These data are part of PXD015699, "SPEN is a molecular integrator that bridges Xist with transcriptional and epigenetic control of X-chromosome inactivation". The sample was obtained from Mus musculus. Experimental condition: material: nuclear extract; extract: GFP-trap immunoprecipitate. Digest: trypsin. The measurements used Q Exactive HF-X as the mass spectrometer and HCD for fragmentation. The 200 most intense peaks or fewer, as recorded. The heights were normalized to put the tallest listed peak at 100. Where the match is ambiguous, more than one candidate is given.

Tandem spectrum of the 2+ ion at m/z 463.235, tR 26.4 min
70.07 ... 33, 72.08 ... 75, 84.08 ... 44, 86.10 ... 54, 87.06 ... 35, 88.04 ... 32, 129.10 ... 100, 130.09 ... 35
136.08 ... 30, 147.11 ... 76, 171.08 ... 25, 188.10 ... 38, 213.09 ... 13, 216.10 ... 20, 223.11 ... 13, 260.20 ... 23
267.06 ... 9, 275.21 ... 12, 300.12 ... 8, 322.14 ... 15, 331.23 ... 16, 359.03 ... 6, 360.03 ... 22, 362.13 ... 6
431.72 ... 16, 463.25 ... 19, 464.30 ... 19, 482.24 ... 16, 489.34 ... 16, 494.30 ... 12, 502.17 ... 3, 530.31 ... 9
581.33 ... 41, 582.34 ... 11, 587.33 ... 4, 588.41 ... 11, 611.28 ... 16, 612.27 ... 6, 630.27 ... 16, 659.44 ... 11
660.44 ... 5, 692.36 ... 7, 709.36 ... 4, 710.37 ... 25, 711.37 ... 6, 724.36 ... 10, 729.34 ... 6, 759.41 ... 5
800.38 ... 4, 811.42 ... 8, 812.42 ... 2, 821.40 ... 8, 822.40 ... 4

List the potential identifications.
NTESYAIK
ID confidence: 0.99
Other contenders: none found

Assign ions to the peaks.
imm K-17 84.08
imm L/I 86.10
a1 87.06
y1-18 129.10
y1-17 130.09
imm Y 136.08
y1 147.11
a2 188.10
b2 216.10
y2 260.20
internal-SYA 322.14
y3 331.23
y4 494.30
y5 581.33
y5 M+1 582.34
y6-18 692.36
y6 710.37
y7 811.42
y7 M+1 812.42